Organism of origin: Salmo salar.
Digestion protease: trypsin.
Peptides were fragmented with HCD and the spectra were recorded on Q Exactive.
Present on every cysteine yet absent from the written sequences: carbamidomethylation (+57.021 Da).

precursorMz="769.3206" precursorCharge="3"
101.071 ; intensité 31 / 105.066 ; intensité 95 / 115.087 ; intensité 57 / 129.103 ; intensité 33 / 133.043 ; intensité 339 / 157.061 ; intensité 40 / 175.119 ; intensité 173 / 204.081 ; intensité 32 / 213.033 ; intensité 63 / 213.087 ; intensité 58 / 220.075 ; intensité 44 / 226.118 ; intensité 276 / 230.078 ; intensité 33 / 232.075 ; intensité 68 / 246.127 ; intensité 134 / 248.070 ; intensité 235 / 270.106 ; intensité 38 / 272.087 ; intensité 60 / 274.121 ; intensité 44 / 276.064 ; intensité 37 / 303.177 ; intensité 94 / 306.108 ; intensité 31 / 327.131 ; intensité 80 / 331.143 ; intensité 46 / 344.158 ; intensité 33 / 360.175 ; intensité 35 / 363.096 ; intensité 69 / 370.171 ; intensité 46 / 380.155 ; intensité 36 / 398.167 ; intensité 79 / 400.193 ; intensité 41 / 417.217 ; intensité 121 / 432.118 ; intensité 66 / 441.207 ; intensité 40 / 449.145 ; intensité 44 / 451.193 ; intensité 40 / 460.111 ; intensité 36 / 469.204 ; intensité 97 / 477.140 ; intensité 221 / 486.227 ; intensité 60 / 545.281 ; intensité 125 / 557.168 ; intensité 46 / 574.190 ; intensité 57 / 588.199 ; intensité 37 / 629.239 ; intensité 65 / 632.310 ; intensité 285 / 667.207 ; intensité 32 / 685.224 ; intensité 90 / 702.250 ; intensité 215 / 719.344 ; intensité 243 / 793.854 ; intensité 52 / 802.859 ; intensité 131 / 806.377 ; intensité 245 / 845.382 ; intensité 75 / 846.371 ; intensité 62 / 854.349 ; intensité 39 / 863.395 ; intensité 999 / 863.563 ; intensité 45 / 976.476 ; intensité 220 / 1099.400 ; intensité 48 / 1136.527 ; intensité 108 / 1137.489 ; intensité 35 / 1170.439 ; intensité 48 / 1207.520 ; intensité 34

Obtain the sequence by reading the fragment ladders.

The uncharged mass of the precursor at m/z 769.3206 (3+) is 2304.940 Da.

y series | from C-terminus | start H2O + H+ (19.018):
y1 175.119: +156.101 = R
y2 303.177: +128.058 = Q
y3 417.217: +114.040 = N
y4 545.281: +128.064 = Q
y5 632.310: +87.029 = S
y6 719.344: +87.034 = S
y7 806.377: +87.033 = S
y8 863.395: +57.018 = G
y9 976.476: +113.081 = L/I
Remainder from the last y ion to MH+: 1329.47 = an unresolved gap

b fragments, read from the N-terminus, starting with one proton (1.007):
b2 248.070: +247.063 = tentatively C(+57.02) + S, order unknown
b3 363.096: +115.026 = D
b4 477.140: +114.044 = N
b5 574.190: +97.050 = P
b6 702.250: +128.060 = Q
b? 1099.400: +397.150 = an unresolved gap
b? 1170.439: +71.039 = A

Between the cleavages of b 1170.439 and y 976.476, by the precursor mass: 160.04 = C(+57.02)

Result: [247.063]DNPQ[397.150]ACLGSSSQNQR, incomplete where a mass is shown. L stands for leucine or isoleucine, which have the same mass.

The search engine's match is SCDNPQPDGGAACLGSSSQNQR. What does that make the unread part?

- SC(+57.02): calculated 247.063, observed 247.063
- PDGGA: calculated 397.160, observed 397.150
The peptide's calculated mass is 2304.945 Da.

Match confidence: secure
Marked peaks: y1 (175.119), y2 (303.177), y3 (417.217), y4 (545.281), y5 (632.310), y6 (719.344), y6(2+) (360.175), y7 (806.377), y8 (863.395), y9 (976.476), y16(2+) (802.859), b2 (248.070), b3 (363.096), b4 (477.140), b5 (574.190), b6 (702.250), b11 (1099.400), b12 (1170.439), y3-NH3 (400.193), y8-H2O (845.382), y8-NH3 (846.371), y16-H2O(2+) (793.854), b4-NH3 (460.111), b5-NH3 (557.168), b6-NH3 (685.224), a2 (220.075), a4 (449.145), internal AC-CO (204.081), internal PD (213.087), internal PQ (226.118), internal DN (230.078), internal AC (232.075), internal CL-CO (246.127), internal PDG (270.106), internal CL (274.121), internal CD (276.064), internal DNP (327.131), internal CLG (331.143), internal QPDG (398.167), internal PDGGAA (469.204), Imm-Q (101.071), Imm-C(cam) (133.043)